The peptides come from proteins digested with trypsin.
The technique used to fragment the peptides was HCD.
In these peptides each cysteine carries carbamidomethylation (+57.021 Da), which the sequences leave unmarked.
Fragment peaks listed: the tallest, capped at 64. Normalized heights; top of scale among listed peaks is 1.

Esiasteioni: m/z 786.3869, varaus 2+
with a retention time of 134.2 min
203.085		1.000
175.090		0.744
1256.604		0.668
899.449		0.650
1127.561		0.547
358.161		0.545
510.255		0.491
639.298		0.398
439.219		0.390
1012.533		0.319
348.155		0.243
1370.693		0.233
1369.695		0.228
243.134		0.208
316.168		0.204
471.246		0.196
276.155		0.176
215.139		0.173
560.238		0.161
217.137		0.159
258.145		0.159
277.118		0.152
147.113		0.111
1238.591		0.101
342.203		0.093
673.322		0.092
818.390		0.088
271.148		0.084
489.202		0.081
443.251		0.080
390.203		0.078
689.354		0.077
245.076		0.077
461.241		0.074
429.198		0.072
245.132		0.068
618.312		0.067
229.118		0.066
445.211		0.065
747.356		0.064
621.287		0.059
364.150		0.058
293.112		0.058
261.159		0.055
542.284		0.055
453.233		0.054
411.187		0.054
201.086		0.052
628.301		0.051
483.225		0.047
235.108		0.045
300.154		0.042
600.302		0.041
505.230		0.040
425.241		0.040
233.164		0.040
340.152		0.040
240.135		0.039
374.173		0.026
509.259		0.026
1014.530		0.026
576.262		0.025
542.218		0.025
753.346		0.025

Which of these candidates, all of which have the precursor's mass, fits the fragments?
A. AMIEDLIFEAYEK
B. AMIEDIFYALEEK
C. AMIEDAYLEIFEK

A: AMIEDLIFEAYEK. A count of matched b and y ions gives 15 for A, 12 for B and 11 for C.

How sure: 99%
Annotation: y1 = 147.113; y2 = 276.155; y3 = 439.219; y4 = 510.255; y5 = 639.298; y7 = 899.449; y8 = 1012.533; y9 = 1127.561; y10 = 1256.604; y11 = 1369.695; b2 = 203.085; b3 = 316.168; b4 = 445.211; b5 = 560.238; b6 = 673.322; y2-H2O = 258.145; y5-H2O = 621.287; y10-H2O = 1238.591; a2 = 175.090; internal EA = 201.086; internal IE-CO = 215.139; internal MI-CO = 217.137; internal DL = 229.118; internal IF-CO = 233.164; internal AY = 235.108; internal IE = 243.134; internal ED = 245.076; internal MI = 245.132; internal IF = 261.159; internal FE = 277.118; internal YE = 293.112; internal IED-H2O = 340.152; internal DLI = 342.203; internal FEA = 348.155; internal IED = 358.161; internal EAY = 364.150; internal MIE = 374.173; internal IFE = 390.203; internal IFEA = 461.241; internal IEDL = 471.246; internal MIED = 489.202; y11 isotope = 1370.693